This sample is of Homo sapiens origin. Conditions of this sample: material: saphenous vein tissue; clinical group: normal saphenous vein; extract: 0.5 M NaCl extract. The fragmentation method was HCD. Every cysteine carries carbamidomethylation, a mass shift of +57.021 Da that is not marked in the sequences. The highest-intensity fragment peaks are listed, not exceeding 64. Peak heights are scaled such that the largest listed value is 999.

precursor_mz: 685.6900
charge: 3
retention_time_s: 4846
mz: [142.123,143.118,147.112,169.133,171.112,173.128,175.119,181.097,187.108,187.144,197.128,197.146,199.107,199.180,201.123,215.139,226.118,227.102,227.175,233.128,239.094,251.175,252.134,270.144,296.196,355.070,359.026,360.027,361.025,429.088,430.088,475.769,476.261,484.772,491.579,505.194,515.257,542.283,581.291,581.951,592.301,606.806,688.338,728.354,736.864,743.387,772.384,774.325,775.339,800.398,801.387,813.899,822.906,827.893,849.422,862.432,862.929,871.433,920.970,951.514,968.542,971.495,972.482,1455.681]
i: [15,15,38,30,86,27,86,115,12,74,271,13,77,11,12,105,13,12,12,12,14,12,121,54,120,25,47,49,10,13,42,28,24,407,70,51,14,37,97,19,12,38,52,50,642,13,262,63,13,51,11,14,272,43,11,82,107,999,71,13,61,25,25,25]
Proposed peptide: LTVPTAPYEDQRPAGGGGLR
Assignment confidence: 99%
Also possible: none
Intensity explained: 85% | Species: Homo sapiens | Residues whose order the peaks leave open: Q11-L19
Fragment matches:
mz,ion
143.118,int. GL-CO
171.112,int. GL
173.128,int. TV-CO
175.119,y1
181.097,int. PT-H2O
187.144,a2
197.128,b2-H2O
199.107,int. PT
201.123,int. TV
215.139,b2
226.118,int. PAG
252.134,int. PTA-H2O
270.144,int. PTA
296.196,b3-H2O
476.261,y10-NH3 2+
484.772,y10 2+
505.194,int. PYED
542.283,y11 2+
581.291,y17 3+
606.806,y12 2+
688.338,y13 2+
728.354,y14-NH3 2+
736.864,y14 2+
772.384,y15 2+
813.899,y16-H2O 2+
822.906,y16 2+
862.432,y17-H2O 2+
862.929,y17-H2O 2+ isotope
871.433,y17 2+
920.970,y18 2+
951.514,y10-NH3
968.542,y10
971.495,y19 2+